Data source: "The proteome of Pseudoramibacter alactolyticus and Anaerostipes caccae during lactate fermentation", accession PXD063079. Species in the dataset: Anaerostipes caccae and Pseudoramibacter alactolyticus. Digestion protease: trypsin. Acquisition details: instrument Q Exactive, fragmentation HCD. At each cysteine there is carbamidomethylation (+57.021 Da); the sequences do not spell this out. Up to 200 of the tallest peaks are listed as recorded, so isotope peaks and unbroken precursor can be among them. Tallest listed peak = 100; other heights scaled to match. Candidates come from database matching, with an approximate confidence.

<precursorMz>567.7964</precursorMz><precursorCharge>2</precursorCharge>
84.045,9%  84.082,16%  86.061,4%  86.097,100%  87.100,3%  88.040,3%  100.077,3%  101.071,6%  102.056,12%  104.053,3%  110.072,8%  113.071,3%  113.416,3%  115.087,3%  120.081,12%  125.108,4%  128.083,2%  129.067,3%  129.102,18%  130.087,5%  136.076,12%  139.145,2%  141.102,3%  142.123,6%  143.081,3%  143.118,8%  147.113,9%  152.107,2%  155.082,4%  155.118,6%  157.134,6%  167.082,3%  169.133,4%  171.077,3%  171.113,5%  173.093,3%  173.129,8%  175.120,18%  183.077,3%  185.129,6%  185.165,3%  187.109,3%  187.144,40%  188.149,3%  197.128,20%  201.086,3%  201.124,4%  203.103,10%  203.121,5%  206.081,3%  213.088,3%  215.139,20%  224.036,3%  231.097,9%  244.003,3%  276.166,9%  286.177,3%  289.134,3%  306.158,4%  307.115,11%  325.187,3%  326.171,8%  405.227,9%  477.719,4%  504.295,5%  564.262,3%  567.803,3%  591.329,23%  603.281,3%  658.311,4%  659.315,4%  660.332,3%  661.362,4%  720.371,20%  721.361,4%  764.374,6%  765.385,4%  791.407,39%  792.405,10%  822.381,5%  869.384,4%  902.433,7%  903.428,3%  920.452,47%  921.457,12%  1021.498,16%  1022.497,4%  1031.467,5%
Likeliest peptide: LTEAESVVMR - very high
Mods: none
Molecular formula: C47H83N13O17S
Calculated monoisotopic mass: 1133.5751 Da
Precursor error: +2.8 ppm
Explained intensity: 63%
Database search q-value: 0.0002
From protein: Transcriptional regulator, BlaI/MecI/CopY family (ANACAC_00473, B0MA98)
Neutral mass: 1133.578 Da
Interpreted peaks:
ion	m/z
y1	175.120
y2	306.158
y3	405.227
y4	504.295
y5	591.329
y6	720.371
y7	791.407
y8	920.452
y9	1021.498
b2	215.139
y2-NH3	289.134
y8-H2O	902.433
b2-H2O	197.128
b3-H2O	326.171
a2	187.144
int EA-CO	173.093
int EA-H2O	183.077
int SV	187.109
int EA	201.086
int TE-CO	203.103
int TE-H2O	213.088
int TE	231.097
int SVV	286.177
imm E-H2O	84.045
imm L/I	86.097
imm E	102.056
imm M	104.053
imm L/I iso1	87.100
a2 iso1	188.149
y7 iso1	792.405
y8 iso1	921.457
y9 iso1	1022.497